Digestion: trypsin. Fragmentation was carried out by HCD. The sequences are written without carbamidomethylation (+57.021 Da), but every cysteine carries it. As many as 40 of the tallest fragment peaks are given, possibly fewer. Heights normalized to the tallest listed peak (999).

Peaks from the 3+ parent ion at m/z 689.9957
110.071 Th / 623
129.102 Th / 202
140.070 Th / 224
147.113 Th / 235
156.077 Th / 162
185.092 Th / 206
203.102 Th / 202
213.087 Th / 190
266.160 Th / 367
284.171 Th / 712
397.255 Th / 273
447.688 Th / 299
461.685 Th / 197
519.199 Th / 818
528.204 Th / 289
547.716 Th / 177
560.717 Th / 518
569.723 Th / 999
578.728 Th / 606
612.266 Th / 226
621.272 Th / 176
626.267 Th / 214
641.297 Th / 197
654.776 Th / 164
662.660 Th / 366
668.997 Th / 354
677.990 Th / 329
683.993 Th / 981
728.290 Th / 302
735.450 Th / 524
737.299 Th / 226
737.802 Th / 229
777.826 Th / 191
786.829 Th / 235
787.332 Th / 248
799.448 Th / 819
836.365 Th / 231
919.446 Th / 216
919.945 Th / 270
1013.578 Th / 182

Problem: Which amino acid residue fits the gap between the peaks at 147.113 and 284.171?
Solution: That is a gap of 137.058, so it matches histidine (H) (residue mass 137.059).

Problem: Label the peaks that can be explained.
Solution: 110.071: immonium H, 129.102: y1-H2O, 147.113: y1, 203.102: a2, 213.087: b2-H2O, 266.160: y2-H2O, 284.171: y2, 397.255: y3, 461.685: b8-H2O(2+), 519.199: b9-H2O(2+), 528.204: b9(2+), 569.723: b10-H2O(2+), 578.728: b10(2+), 626.267: b11-H2O(2+), 654.776: b12-H2O(2+), 683.993: p-H2O(3+), 728.290: b6-H2O, 735.450: y7-CH4SO, 737.299: b13(2+), 737.802: b13(2+) isotope, 777.826: b14-H2O(2+), 786.829: b14(2+), 787.332: b14(2+) isotope, 799.448: y7, 836.365: b15(2+), 919.446: y16(2+), 919.945: y16(2+) isotope, 1013.578: y9

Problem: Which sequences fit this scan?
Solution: ETEDDRGHDTIGM[Oxidation]VVIHK
Match confidence: secure

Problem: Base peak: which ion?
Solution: At m/z 569.723: b10-H2O(2+), corresponding to the first 10 residues (ETEDDRGHDT), charge 2+ after loss of water.